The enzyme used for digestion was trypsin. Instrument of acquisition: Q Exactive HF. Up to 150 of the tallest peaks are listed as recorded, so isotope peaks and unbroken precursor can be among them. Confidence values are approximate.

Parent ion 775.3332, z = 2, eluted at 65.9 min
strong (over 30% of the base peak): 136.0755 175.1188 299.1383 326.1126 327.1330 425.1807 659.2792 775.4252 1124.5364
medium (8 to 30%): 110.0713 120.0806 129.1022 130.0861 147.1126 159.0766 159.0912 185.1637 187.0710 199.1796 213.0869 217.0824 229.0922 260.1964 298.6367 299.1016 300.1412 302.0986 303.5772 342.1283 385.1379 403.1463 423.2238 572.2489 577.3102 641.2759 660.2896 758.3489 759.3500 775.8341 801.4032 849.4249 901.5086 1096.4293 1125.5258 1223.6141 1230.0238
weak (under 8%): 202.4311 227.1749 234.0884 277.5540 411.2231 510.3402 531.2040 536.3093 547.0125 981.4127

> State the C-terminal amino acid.
Residue: arginine (R).

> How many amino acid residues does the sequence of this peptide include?
It has 13 residues.

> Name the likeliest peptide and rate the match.
* DADTQNFVSFVC[Trioxidation]R (prob. 0.90)

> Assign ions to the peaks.
120.0806 = imm(F) | 159.0766 = a2 | 175.1188 = y1 | 187.0710 = b2 | 302.0986 = b3 | 326.1126 = y2 | 385.1379 = b4-H2O | 403.1463 = b4 | 425.1807 = y3 | 531.2040 = b5 | 572.2489 = y4 | 641.2759 = y5-H2O | 659.2792 = y5 | 758.3489 = y6 | 759.3500 = y6 M+1

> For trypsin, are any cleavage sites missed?
Zero.

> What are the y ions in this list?
y1, y2, y3, y4, y5 and y6.